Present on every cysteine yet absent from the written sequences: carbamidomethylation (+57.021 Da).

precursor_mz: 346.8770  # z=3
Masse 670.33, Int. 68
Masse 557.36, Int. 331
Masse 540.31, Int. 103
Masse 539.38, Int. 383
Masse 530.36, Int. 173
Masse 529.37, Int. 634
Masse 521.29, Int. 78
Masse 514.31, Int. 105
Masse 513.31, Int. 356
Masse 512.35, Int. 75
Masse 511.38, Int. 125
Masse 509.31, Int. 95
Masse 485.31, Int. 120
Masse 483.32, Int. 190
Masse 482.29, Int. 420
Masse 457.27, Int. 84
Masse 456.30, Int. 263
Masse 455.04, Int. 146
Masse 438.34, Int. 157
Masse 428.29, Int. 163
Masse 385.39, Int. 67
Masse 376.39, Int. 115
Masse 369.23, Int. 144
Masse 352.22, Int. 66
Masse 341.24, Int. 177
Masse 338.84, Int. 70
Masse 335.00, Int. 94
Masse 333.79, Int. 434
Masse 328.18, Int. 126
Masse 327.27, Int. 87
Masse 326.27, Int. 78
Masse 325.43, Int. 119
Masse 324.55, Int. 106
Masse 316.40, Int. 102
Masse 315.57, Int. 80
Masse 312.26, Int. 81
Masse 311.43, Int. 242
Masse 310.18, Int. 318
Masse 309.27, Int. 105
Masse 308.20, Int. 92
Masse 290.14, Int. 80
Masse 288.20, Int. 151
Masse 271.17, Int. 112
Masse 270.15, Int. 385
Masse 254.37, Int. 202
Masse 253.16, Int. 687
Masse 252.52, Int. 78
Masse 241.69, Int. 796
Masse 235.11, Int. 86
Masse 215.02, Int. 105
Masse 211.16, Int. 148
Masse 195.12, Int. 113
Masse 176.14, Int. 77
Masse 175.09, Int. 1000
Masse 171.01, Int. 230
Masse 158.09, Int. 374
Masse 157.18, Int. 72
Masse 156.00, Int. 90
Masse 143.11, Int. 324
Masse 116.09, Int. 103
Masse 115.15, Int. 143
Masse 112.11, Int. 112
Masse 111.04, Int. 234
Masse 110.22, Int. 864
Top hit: LRVSTHGLR, 99%
Modifications: none
Monoisotopic mass: 1037.6094 Da
Error: -0.2 ppm
Backbone bonds with an ion: 6 of 8
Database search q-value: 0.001
Interpreted peaks:
Masse 670.33, Int. 68 <y6>
Masse 557.36, Int. 331 <b5>
Masse 540.31, Int. 103 <?>
Masse 539.38, Int. 383 <?>
Masse 530.36, Int. 173 <?>
Masse 529.37, Int. 634 <?>
Masse 521.29, Int. 78 <?>
Masse 514.31, Int. 105 <?>
Masse 513.31, Int. 356 <?>
Masse 512.35, Int. 75 <?>
Masse 511.38, Int. 125 <?>
Masse 509.31, Int. 95 <?>
Masse 485.31, Int. 120 <?>
Masse 483.32, Int. 190 <?>
Masse 482.29, Int. 420 <y4>
Masse 457.27, Int. 84 <b4 M+1>
Masse 456.30, Int. 263 <b4>
Masse 455.04, Int. 146 <?>
Masse 438.34, Int. 157 <?>
Masse 428.29, Int. 163 <?>
Masse 385.39, Int. 67 <y7++>
Masse 376.39, Int. 115 <b7++ or y7-H2O++>
Masse 369.23, Int. 144 <b3>
Masse 352.22, Int. 66 <b3-NH3>
Masse 341.24, Int. 177 <?>
Masse 338.84, Int. 70 <b6-H2O++>
Masse 335.00, Int. 94 <?>
Masse 333.79, Int. 434 <?>
Masse 328.18, Int. 126 <y3-NH3>
Masse 327.27, Int. 87 <?>
Masse 326.27, Int. 78 <?>
Masse 325.43, Int. 119 <?>
Masse 324.55, Int. 106 <?>
Masse 316.40, Int. 102 <?>
Masse 315.57, Int. 80 <?>
Masse 312.26, Int. 81 <?>
Masse 311.43, Int. 242 <?>
Masse 310.18, Int. 318 <?>
Masse 309.27, Int. 105 <?>
Masse 308.20, Int. 92 <?>
Masse 290.14, Int. 80 <?>
Masse 288.20, Int. 151 <y2>
Masse 271.17, Int. 112 <?>
Masse 270.15, Int. 385 <?>
Masse 254.37, Int. 202 <?>
Masse 253.16, Int. 687 <b2-NH3>
Masse 252.52, Int. 78 <?>
Masse 241.69, Int. 796 <y4++>
Masse 235.11, Int. 86 <?>
Masse 215.02, Int. 105 <?>
Masse 211.16, Int. 148 <?>
Masse 195.12, Int. 113 <?>
Masse 176.14, Int. 77 <?>
Masse 175.09, Int. 1000 <y1>
Masse 171.01, Int. 230 <?>
Masse 158.09, Int. 374 <?>
Masse 157.18, Int. 72 <?>
Masse 156.00, Int. 90 <?>
Masse 143.11, Int. 324 <?>
Masse 116.09, Int. 103 <?>
Masse 115.15, Int. 143 <?>
Masse 112.11, Int. 112 <?>
Masse 111.04, Int. 234 <?>
Masse 110.22, Int. 864 <immonium H>

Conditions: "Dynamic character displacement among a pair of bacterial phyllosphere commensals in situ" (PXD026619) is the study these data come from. The study's record names Rhizobium sp. Leaf68 and Sphingomonas sp. Leaf257. Protease: trypsin. The peptide ions were fragmented by HCD; the mass spectrometer was Orbitrap Fusion. Fragments were measured at unit resolution, so match them within 0.5 m/z.